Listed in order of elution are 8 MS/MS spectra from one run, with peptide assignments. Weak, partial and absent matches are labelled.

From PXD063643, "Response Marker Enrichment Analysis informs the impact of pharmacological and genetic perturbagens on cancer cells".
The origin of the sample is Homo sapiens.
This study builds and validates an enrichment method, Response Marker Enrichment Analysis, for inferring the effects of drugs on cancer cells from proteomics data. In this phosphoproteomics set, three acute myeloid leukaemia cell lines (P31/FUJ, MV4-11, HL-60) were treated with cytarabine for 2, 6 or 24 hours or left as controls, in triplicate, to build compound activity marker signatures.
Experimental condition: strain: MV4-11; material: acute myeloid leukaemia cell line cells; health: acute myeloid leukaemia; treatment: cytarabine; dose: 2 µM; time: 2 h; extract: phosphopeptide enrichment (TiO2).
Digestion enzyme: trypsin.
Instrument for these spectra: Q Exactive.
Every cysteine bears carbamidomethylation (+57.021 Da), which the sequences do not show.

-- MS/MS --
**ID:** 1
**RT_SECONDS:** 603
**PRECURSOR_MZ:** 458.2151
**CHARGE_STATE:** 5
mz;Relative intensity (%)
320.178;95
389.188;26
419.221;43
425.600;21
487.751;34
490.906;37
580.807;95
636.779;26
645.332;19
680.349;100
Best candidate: RYS[+79.9663]PESQAQSVHHQRPGSR [moderate]
Peak identities:
b2	320.18
b3-H3PO4	389.19
y7++	419.22
y8++	487.75
y10++	580.81
y12++	680.35

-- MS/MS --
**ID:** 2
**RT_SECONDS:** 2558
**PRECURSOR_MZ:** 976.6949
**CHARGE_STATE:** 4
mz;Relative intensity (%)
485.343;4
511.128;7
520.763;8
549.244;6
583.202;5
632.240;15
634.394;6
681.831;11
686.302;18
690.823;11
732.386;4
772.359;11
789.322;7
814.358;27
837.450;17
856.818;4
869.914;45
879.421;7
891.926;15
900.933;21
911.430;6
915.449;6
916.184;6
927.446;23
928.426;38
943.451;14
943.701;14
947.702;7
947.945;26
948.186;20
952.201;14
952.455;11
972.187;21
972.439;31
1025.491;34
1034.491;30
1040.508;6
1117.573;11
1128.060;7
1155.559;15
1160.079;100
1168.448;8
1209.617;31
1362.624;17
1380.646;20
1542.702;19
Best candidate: EN[+0.9840]GS[+79.9663]GHEASLQLRPPPEPSTPVSGQDDLIQHQDMR [high]
Peak identities:
y8++	520.76
y4	549.24
b13-H3PO4++	681.83
y5	686.30
y11-H2O++	690.82
y6	814.36
y15++	869.91
b17-H3PO4++	891.93
y16-H2O++	911.43
y7	927.45
p-H3PO4++++	952.20
p-H3PO4++++ 13C	952.46
p-H2O++++	972.19
p-NH3++++	972.44
b20-H3PO4++	1034.49
y9	1155.56
b13-H3PO4	1362.62
y11-H2O	1380.65
y13	1542.70

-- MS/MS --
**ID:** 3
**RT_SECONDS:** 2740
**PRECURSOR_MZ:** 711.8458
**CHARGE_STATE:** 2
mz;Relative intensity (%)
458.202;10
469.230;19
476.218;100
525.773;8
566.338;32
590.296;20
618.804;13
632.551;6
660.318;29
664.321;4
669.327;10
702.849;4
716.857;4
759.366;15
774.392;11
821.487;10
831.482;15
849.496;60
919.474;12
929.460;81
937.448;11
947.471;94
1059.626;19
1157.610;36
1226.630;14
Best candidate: RVQS[+79.9663]LPSVPLSC [moderate]
Peak identities:
y4-H2O	458.20
y4	476.22
b5-H3PO4	566.34
b5	664.32
y7	759.37
b8-H3PO4	849.50
a8	919.47
b8-H2O	929.46
b8	947.47
b10-H3PO4	1059.63
b10	1157.61
b11-H2O	1226.63

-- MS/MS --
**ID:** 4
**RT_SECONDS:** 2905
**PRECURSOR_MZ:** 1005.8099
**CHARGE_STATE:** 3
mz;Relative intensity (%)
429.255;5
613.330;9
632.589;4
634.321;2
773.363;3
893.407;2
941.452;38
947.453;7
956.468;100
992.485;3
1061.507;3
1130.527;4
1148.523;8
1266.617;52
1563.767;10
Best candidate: LRLS[+79.9663]VDEVSSPSTPEAPDIPACPSPGQK selected as M+1 [high]
Peak identities:
y6	613.33
y7	773.36
b7	893.41
y9	941.45
b8	992.49
y21++	1061.51
b10-H2O	1148.52
y12	1266.62
y15	1563.77

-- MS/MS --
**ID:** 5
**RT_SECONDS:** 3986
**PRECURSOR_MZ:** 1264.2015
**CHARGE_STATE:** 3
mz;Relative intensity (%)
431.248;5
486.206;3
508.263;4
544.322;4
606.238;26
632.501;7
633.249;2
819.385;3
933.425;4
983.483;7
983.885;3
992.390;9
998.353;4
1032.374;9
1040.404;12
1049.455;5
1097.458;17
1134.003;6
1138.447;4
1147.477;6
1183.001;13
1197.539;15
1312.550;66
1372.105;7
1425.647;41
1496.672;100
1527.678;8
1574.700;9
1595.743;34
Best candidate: GRS[+79.9663]PQPPAEEDEDDFDDTLVAIDTYNCDLHFK selected as M+1 [high]
Peak identities:
y3	431.25
b5-H3PO4	508.26
y4	544.32
b5	606.24
y6	819.39
y7	933.43
b18-H3PO4++	992.39
b18-H2O++	1032.37
b21-H3PO4++	1134.00
b20-H2O++	1138.45
b20++	1147.48
b21++	1183.00
y9	1197.54
y10	1312.55
y11	1425.65
y12	1496.67
y13	1595.74

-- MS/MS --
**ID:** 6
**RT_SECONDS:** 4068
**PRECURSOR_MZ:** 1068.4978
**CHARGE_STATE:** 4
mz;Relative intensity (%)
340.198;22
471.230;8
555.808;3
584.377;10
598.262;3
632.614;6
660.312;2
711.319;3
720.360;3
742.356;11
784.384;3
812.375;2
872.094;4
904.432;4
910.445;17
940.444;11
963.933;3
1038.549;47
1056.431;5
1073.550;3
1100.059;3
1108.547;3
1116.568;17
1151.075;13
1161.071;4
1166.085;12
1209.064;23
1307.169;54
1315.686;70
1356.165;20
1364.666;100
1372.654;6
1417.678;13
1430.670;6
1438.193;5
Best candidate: SSS[+79.9663]PTSSLTQPIEM[+15.9949]PTLSSS[+79.9663]PTEERPTVGPGQQDNPLLK selected as M+1 [very low]; else SS[+79.9663]SPTSSLTQPIEM[+15.9949]PTLSSS[+79.9663]PTEERPTVGPGQQDNPLLK selected as M+1 [very low]; else SSSPTS[+79.9663]SLTQPIEM[+15.9949]PTLSSS[+79.9663]PTEERPTVGPGQQDNPLLK selected as M+1 [very low]; else SSSPTSS[+79.9663]LTQPIEM[+15.9949]PTLSSS[+79.9663]PTEERPTVGPGQQDNPLLK selected as M+1 [very low]
Localization is not certain.
Peak identities for the first candidate:
y5	584.38
y19++	1038.55
b10	1056.43
y21-H3PO4++	1116.57
y22++	1209.06
y25-H3PO4++	1315.69
y25-NH3++	1356.17
y25++	1364.67
y26++	1438.19

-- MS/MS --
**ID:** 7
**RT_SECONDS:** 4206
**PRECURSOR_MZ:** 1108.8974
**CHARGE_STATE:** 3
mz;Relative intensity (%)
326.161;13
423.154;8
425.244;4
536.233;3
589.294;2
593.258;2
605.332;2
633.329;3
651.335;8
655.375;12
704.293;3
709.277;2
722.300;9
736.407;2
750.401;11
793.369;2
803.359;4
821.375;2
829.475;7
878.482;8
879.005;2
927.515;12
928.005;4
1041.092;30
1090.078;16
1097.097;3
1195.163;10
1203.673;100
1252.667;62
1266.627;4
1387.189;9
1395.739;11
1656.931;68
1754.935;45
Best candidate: SDYGIGEVPVEPLDVPLPSTIRPAS[+79.9663]PVAGSPK [moderate]; else SDYGIGEVPVEPLDVPLPS[+79.9663]TIRPASPVAGSPK [very low]; else SDYGIGEVPVEPLDVPLPSTIRPASPVAGS[+79.9663]PK [very low]; else SDYGIGEVPVEPLDVPLPST[+79.9663]IRPASPVAGSPK [very low]
Localization is not certain.
Peak identities for the first candidate:
b4	423.15
int EVPV	425.24
b5	536.23
b6	593.26
int PVEPLD	651.34
y7	655.38
b7-H2O	704.29
b7	722.30
b8-H2O	803.36
b8	821.38
y18++	927.52
y21-H3PO4++	1041.09
y21++	1090.08
y24-H3PO4++	1203.67
y24++	1252.67
y17-H3PO4	1656.93
y17	1754.94

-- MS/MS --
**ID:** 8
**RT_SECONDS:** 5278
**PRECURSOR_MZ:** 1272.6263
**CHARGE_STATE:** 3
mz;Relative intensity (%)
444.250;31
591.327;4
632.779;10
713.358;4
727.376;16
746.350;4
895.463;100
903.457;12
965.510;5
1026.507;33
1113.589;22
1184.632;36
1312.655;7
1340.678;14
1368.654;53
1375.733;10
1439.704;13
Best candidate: APPLPDSPQPLAS[+79.9663]SPGPW[+15.9949]GLEALAGGDLMPAPADPTAR selected as M+2 [low]; else APPLPDSPQPLAS[+79.9663]SP[+15.9949]GPWGLEALAGGDLMPAPADPTAR selected as M+2 [very low]
Localization is not certain.
Peak identities for the first candidate:
y4	444.25
y7	727.38
y9	895.46
b9	903.46
y10	1026.51
b11	1113.59
b12	1184.63
b14-H3PO4	1340.68
y14	1368.65
y15	1439.70